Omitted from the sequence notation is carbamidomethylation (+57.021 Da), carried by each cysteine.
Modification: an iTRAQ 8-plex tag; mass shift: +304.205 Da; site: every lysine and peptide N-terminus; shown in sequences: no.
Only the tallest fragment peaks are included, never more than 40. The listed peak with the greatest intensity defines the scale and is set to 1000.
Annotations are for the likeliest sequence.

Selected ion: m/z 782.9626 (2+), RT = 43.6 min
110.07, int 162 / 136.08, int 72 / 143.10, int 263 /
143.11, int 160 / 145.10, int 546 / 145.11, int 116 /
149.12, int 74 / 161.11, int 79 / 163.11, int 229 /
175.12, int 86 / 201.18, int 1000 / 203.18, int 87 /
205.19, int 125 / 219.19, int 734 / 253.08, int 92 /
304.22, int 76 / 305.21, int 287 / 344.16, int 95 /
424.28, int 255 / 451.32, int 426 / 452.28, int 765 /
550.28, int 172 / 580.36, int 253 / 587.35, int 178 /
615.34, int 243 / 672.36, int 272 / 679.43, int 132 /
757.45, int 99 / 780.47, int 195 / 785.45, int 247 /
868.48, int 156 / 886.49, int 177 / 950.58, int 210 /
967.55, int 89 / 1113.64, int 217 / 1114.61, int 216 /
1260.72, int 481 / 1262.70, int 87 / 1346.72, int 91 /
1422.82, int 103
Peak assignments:
451.32: y1+ +K
580.36: y2+ +E
679.43: y3+ +V
780.47: y4+ +T
950.58: y6+ +GL
1113.64: y7+ +Y
452.28: b1+ +F
615.34: b2+ +Y
672.36: b3+ +G
785.45: b4+ +L
886.49: b5+ +T
1114.61: b7+ +VE
868.48: b5-H2O+
967.55: b6-H2O+
424.28: a1+
587.35: a2+
757.45: a4+
136.08: immonium Y
Peptide call: FYGLTVEK (confident, 99%)
Modified residues: only the fixed ones
Monoisotopic mass: 1563.9122 Da
Precursor error: -1.0 ppm
Backbone bonds with an ion: 7 of 7
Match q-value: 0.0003
From protein: Peptidase M28 domain-containing protein (C7M84_012066, A0A423SZU1)
Precursor neutral mass: 1563.911 Da

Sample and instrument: Species: Penaeus vannamei. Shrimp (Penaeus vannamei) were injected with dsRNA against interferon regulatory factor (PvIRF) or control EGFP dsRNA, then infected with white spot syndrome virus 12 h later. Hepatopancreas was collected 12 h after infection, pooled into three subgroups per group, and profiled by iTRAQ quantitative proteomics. Digestion enzyme: trypsin. Instrument: Q Exactive HF.